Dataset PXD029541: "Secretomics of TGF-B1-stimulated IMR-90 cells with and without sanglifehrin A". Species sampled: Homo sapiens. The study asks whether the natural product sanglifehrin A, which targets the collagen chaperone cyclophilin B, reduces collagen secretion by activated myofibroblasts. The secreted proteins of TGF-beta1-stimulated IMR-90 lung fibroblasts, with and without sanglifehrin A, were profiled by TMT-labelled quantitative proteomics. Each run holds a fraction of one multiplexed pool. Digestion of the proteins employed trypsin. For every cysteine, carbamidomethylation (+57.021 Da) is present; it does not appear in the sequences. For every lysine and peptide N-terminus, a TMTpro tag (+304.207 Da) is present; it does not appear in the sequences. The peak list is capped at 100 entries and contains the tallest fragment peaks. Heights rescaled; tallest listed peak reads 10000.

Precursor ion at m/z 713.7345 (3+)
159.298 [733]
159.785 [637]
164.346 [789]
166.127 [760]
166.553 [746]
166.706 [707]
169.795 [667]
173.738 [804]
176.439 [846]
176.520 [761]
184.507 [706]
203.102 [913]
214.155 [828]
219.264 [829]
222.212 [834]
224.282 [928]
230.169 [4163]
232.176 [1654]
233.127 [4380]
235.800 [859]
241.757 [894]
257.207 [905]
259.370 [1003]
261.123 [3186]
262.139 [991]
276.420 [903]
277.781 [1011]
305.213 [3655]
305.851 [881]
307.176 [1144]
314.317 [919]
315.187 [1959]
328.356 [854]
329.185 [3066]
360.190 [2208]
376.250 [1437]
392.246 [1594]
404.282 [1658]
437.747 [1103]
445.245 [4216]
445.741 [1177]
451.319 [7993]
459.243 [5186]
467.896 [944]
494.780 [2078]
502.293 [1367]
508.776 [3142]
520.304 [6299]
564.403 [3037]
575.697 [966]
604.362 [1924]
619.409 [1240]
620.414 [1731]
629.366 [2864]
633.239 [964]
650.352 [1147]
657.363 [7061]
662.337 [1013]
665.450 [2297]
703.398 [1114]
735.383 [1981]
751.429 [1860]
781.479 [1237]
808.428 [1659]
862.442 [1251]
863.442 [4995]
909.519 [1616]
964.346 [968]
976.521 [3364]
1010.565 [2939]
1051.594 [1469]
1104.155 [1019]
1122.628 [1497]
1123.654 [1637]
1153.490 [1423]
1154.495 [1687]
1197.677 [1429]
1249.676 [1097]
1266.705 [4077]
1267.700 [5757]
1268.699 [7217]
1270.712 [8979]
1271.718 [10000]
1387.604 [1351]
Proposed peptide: SQHPYVLTEDTLK
Probability: 0.99
Theoretical neutral mass: 2138.1869 Da | Error: -2.4 ppm | Explained intensity: 31% | Backbone bonds with an ion: 10 of 12 | Protein match: Collagen alpha-3(VI) chain (COL6A3, P12111) | Taxon: Homo sapiens | Neutral mass: 2138.182 Da | Order not shown by the fragments: P4-Y5, E9-D10
Peak identities: {"y1": 451.319, "b3": 657.363, "b2": 520.304, "b5++": 459.243, "tag ion": 305.213, "b6++": 508.776, "b3++": 329.185, "y2": 564.403, "y6": 1010.565, "a3": 629.366, "y3": 665.450, "internal-PYV": 360.190, "y7": 1123.654, "y5": 909.519, "b1": 392.246, "b2-H2O": 502.293}